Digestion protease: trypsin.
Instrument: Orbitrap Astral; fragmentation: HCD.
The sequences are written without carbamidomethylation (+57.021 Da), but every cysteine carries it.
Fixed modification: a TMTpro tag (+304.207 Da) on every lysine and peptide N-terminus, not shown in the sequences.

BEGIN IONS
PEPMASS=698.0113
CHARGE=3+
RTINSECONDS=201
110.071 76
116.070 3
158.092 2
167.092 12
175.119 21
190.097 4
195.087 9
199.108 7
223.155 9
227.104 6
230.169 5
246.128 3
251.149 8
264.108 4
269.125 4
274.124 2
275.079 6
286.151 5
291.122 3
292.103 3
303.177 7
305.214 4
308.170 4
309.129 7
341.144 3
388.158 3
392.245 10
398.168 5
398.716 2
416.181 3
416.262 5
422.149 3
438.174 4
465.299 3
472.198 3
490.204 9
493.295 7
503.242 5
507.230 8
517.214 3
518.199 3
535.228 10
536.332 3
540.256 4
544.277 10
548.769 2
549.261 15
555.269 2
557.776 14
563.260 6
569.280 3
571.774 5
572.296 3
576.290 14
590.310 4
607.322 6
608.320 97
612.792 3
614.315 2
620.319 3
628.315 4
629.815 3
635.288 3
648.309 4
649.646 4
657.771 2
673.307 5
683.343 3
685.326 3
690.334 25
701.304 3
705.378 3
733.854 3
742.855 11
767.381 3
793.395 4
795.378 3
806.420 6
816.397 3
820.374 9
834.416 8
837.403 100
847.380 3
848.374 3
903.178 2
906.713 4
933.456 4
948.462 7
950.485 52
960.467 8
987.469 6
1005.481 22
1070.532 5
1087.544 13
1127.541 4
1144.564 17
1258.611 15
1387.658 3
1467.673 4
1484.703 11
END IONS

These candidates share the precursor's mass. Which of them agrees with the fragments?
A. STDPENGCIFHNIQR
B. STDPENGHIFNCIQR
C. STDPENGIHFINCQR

Option: B; peptide: STDPENGHIFNCIQR. The number of matched b and y ions is 18 for A, 24 for B and 20 for C.

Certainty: 0.99
Peak labels: 110.071: Imm-H, 158.092: y1-NH3, 167.092: internal GH-CO, 175.119: y1, 195.087: internal GH, 199.108: internal PE-CO, 223.155: internal HI-CO, 227.104: internal PE, 251.149: internal HI, 275.079: internal NC, 286.151: y2-NH3, 303.177: y2, 305.214: tag ion, 308.170: internal GHI, 309.129: internal NGH, 341.144: internal PEN, 392.245: b1, 398.168: internal PENG, 416.262: y3, 422.149: internal FNC, 438.174: internal ENGH, 465.299: a2, 493.295: b2, 535.228: internal PENGH, 544.277: y8 2+, 563.260: b8-NH3 2+, 571.774: b8 2+, 576.290: y4, 590.310: b3-H2O, 608.320: b3, 628.315: b9 2+, 629.815: y10 2+, 648.309: internal PENGHI, 673.307: y5-NH3, 685.326: y11-H2O 2+, 690.334: y5, 705.378: b4, 733.854: y12-H2O 2+, 742.855: y12 2+, 806.420: a5, 816.397: b5-H2O, 820.374: y6-NH3, 834.416: b5, 837.403: y6, 933.456: y7-NH3, 948.462: b6, 950.485: y7, 987.469: b7-H2O, 1005.481: b7, 1087.544: y8, 1127.541: y9-NH3, 1144.564: y9, 1258.611: y10, 1387.658: y11, 1467.673: y12-NH3, 1484.703: y12